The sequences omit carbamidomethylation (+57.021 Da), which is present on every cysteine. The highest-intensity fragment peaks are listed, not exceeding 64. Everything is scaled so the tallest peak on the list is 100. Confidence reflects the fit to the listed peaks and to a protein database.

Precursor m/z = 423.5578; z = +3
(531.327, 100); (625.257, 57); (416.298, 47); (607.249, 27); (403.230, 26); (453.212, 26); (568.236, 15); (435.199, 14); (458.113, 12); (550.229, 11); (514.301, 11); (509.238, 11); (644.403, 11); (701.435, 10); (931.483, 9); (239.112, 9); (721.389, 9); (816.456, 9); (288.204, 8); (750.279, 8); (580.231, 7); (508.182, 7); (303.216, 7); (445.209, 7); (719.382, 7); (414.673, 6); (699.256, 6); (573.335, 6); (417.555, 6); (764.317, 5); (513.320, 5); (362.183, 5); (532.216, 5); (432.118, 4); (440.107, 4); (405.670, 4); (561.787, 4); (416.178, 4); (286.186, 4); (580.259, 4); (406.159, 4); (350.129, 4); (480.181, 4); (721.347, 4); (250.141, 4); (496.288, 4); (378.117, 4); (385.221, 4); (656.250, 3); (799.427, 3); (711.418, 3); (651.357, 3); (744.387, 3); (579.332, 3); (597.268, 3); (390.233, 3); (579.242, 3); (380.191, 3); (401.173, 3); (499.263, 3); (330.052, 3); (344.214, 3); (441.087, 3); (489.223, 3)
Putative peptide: HTVDDGLDLRK, 0.99
Mods: none
Molecular formula: C53H89N17O19
Explained intensity: 63%
Cleavages seen: 9 of 10
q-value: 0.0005
Observed mass: 1267.652 Da
Order not fixed by the main ion series: H1-T2
Annotation:
(531.327, 100) y4+; (625.257, 57) b6+; (416.298, 47) y3+; (607.249, 27) b6-H2O+; (403.230, 26) unassigned; (453.212, 26) b4+; (568.236, 15) b5+; (435.199, 14) b4-H2O+; (458.113, 12) unassigned; (550.229, 11) b5-H2O+; (514.301, 11) y4-NH3+; (509.238, 11) unassigned; (644.403, 11) y5+; (701.435, 10) y6+; (931.483, 9) y8+; (239.112, 9) b2+; (721.389, 9) unassigned; (816.456, 9) y7+; (288.204, 8) unassigned; (750.279, 8) unassigned; (580.231, 7) unassigned; (508.182, 7) unassigned; (303.216, 7) y2+; (445.209, 7) unassigned; (719.382, 7) unassigned; (414.673, 6) unassigned; (699.256, 6) unassigned; (573.335, 6) unassigned; (417.555, 6) p-H2O+++; (764.317, 5) unassigned; (513.320, 5) y4-H2O+; (362.183, 5) unassigned; (532.216, 5) unassigned; (432.118, 4) unassigned; (440.107, 4) unassigned; (405.670, 4) unassigned; (561.787, 4) b10++; (416.178, 4) unassigned; (286.186, 4) y2-NH3+; (580.259, 4) unassigned; (406.159, 4) unassigned; (350.129, 4) unassigned; (480.181, 4) unassigned; (721.347, 4) unassigned; (250.141, 4) unassigned; (496.288, 4) unassigned; (378.117, 4) unassigned; (385.221, 4) internal DLR; (656.250, 3) unassigned; (799.427, 3) y7-NH3+; (711.418, 3) unassigned; (651.357, 3) unassigned; (744.387, 3) unassigned; (579.332, 3) unassigned; (597.268, 3) unassigned; (390.233, 3) unassigned; (579.242, 3) unassigned; (380.191, 3) unassigned; (401.173, 3) unassigned; (499.263, 3) unassigned; (330.052, 3) unassigned; (344.214, 3) unassigned; (441.087, 3) unassigned; (489.223, 3) unassigned

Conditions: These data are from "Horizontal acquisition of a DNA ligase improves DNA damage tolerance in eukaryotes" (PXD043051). The sample analysed here came from Adineta vaga. Recorded for this sample: material: whole animal soluble protein extract. The peptides come from proteins digested with trypsin. Instrument = timsTOF Pro.